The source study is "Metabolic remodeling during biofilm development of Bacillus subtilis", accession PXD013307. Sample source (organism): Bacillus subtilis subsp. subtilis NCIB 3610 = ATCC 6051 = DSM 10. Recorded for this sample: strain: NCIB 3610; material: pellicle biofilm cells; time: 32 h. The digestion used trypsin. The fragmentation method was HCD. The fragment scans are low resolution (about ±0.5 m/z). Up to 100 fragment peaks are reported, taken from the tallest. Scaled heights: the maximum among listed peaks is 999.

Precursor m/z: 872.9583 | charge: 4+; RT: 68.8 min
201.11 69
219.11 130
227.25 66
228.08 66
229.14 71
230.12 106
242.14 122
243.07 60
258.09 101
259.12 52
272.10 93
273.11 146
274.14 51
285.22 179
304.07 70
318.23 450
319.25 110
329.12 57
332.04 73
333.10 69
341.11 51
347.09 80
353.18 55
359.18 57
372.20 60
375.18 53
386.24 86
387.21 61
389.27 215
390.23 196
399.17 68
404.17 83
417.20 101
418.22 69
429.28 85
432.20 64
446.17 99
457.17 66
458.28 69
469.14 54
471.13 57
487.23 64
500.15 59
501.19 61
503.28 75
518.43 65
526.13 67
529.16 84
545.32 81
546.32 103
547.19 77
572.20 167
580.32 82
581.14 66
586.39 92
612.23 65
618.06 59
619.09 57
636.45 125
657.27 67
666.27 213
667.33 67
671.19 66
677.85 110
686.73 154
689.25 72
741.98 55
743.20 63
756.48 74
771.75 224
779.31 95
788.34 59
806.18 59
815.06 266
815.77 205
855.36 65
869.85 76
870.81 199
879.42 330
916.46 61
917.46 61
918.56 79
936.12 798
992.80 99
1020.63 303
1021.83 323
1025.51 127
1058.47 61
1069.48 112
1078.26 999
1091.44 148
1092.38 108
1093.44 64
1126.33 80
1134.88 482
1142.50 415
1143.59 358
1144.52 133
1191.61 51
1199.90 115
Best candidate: IGFVGAGSMAEAMINGILQSGITKPEHIYITNR
Est. probability: 0.99
Competing matches: n/a
PTMs: none | Monoisotopic mass: 3487.7956 Da | Share of listed intensity explained: 31% | Source protein: Pyrroline-5-carboxylate reductase 2 (proI, P54552) | Residues: 4-36 | Measured neutral mass: 3487.804 Da
Ion assignments: {"272.10": "y2-NH3", "318.23": "b3", "372.20": "y3-H2O", "389.27": "a4", "399.17": "b4-H2O", "417.20": "b4", "446.17": "a5 or b10++", "503.28": "y4", "545.32": "b6", "666.27": "y5", "667.33": "y5 iso1", "689.25": "b8", "771.75": "y13++", "779.31": "y6", "815.06": "y14++", "879.42": "y15++", "916.46": "y7", "1020.63": "y18++ or b11", "1091.44": "b12", "1092.38": "b12 iso1", "1142.50": "y9", "1143.59": "y9 iso1", "1199.90": "y21++"}